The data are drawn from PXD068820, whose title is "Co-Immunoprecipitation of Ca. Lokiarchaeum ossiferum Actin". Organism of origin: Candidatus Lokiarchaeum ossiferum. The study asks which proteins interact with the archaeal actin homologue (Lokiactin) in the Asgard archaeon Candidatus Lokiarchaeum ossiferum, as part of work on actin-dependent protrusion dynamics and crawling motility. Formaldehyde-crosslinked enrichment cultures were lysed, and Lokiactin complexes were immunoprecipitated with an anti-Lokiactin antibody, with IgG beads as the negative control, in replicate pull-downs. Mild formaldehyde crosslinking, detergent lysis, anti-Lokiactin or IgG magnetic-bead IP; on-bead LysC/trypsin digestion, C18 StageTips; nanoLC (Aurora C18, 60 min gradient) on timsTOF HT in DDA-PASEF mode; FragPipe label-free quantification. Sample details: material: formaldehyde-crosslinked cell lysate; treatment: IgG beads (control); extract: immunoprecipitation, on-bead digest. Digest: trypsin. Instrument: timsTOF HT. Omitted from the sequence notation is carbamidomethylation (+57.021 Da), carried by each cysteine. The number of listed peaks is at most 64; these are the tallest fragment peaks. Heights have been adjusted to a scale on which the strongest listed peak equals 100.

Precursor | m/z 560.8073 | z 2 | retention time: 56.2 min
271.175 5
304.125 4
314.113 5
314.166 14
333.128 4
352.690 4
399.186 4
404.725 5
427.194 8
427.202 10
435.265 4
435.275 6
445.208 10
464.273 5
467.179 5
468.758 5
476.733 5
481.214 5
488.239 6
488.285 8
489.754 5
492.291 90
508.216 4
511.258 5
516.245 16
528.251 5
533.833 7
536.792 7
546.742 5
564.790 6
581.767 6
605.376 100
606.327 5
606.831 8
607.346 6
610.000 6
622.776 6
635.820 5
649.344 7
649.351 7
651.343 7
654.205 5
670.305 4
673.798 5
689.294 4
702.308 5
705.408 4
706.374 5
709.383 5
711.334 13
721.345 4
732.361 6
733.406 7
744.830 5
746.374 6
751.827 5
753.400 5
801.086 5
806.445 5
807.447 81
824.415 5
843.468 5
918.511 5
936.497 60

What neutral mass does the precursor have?
1119.600 Da, the result of (m/z minus 1.00728) times 2.

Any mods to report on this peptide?
Affirmative: oxidation on W4.

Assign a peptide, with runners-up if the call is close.
ALEW[+15.9949]LGFIR
Probability: 90%
Also possible: nothing close

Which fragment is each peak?
271.175	y2-NH3
314.166	b3
427.194	int LEW[+15.9949]-H2O
435.275	y3
445.208	int LEW[+15.9949]
468.758	y7^2
492.291	y4
516.245	b4
605.376	y5
807.447	y6
936.497	y7

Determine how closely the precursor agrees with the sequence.
That is an error of -6.8 ppm, since the calculated m/z is 560.8111.

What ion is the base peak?
It is y5 at m/z 605.376: the last 5 residues (LGFIR), charge 1+.

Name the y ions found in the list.
y3, y4, y5, y6 and y7.